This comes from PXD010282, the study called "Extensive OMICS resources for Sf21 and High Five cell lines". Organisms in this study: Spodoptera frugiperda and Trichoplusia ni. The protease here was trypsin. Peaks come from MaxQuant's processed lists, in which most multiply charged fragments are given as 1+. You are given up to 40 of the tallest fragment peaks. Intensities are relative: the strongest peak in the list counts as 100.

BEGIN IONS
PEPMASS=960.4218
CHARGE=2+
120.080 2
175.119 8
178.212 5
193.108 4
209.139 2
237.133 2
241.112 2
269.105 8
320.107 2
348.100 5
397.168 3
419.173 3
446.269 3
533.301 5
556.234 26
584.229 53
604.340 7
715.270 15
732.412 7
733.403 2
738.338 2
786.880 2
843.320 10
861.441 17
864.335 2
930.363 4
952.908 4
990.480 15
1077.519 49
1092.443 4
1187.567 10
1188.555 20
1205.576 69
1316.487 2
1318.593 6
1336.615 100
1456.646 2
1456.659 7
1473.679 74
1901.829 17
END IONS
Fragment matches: 175.119 y1, 446.269 y4, 533.301 y5, 604.340 y6, 732.412 y7, 861.441 y8, 990.480 y9, 1077.519 y10, 1205.576 y11, 1336.615 y12, 1473.679 y13, 786.880 y14^2+, 348.100 b3, 584.229 b5, 715.270 b6, 843.320 b7, 930.363 b8, 1316.487 b11, 1187.567 y11-18, 1188.555 y11-17, 1318.593 y12-18, 1456.646 y13-17, 320.107 a3, 556.234 a5, 209.139 int(VH-28), 237.133 int(VH), 241.112 int(HM-28), 269.105 int(HM), 397.168 int(HMQ), 120.080 Imm-F
Hits: {"C(+39.99)GFVHMQSEEQASSAIR": "70%"}
Precursor neutral mass: 1918.829 Da